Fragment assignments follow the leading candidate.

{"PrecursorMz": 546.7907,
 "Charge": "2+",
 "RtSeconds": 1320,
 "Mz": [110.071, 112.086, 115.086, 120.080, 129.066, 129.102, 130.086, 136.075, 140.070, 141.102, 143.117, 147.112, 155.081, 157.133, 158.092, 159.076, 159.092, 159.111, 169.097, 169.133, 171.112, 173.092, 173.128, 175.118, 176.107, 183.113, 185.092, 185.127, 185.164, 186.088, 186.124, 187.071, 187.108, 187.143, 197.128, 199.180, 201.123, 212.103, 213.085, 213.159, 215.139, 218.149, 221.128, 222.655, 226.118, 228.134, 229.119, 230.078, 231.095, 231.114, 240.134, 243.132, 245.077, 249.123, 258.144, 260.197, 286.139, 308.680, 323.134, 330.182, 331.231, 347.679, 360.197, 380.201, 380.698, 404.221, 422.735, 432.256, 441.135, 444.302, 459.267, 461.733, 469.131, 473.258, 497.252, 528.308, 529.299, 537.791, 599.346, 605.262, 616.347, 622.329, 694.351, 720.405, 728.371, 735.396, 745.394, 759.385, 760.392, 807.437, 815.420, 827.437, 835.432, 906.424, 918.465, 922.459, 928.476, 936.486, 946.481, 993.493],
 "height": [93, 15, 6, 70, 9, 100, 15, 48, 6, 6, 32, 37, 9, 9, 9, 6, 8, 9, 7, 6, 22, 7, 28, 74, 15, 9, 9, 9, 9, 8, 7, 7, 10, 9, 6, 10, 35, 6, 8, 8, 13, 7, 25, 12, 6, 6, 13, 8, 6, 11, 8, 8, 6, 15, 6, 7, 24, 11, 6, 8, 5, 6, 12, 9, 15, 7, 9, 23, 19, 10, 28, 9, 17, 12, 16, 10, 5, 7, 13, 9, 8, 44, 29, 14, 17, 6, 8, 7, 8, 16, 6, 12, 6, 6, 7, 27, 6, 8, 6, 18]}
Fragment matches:
* 175.118 = y1
* 432.256 = y3
* 694.351 = y5
* 347.679 = y5 2+
* 807.437 = y6
* 404.221 = y6 2+
* 922.459 = y7
* 461.733 = y7 2+
* 993.493 = y8
* 497.252 = y8 2+
* 171.112 = b2
* 286.139 = b3
* 158.092 = y1-NH3
* 143.117 = a2
* 258.144 = a3
* 112.086 = imm R-NH3
* 120.080 = imm F
Best hit: VADLFDKER - confident, 99%
Chemical formula: C48H77N13O16 | Calculated mass: 1091.5611 Da | Share of listed intensity explained: 27% | Bonds covered: 6 of 8 | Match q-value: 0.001 | Order not shown by the fragments: F5-D6, K7-E8

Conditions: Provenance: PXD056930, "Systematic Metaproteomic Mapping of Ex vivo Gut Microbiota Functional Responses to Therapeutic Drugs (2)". Protease: trypsin. The fragmentation method was HCD, and the measurements were made on Orbitrap Exploris 480.